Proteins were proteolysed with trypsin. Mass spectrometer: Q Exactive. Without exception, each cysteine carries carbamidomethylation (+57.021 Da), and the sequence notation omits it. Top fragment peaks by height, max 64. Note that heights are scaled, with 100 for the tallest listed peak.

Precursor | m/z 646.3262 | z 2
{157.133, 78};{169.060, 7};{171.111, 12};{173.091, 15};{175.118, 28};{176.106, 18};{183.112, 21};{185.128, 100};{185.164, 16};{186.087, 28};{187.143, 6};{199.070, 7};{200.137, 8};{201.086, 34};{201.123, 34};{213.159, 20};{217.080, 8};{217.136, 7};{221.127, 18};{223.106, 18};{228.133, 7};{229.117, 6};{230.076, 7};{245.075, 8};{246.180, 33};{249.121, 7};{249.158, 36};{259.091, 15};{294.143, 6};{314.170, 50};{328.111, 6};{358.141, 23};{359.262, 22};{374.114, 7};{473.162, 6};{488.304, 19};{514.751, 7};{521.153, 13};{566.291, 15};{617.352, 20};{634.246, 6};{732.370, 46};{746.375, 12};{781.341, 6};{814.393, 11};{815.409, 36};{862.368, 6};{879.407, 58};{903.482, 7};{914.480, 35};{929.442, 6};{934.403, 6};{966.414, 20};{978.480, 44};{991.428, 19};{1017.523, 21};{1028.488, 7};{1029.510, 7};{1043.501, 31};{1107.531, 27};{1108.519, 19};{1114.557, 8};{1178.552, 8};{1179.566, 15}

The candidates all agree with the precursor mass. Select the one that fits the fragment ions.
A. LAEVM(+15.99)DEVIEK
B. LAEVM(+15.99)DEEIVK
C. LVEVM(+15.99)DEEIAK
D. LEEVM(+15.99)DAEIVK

Candidate B. Per candidate, the matched b and y ions number 9 for A, 11 for B, 2 for C and 4 for D.

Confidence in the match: 0.99
Assigned peaks:
  185.128 b2
  157.133 a2
  879.407 y7
  314.170 b3
  732.370 y6
  978.480 y8
  815.409 y7-CH4SO
  914.480 y8-CH4SO
  201.123 int(EV-CO)
  201.086 int(AE)
  246.180 y2
  1107.531 y9
  359.262 y3
  617.352 y5
  213.159 int(IV)
  488.304 y4
  185.164 int(IV-CO)
  173.091 int(AE-CO)
  259.091 int(EE)
  521.153 int(M(+15.99)DEE)
  1114.557 y10-CH4SO
  217.080 int(DE-CO)
  245.075 int(DE)
  1178.552 y10
  374.114 int(DEE)
  229.117 int(EV)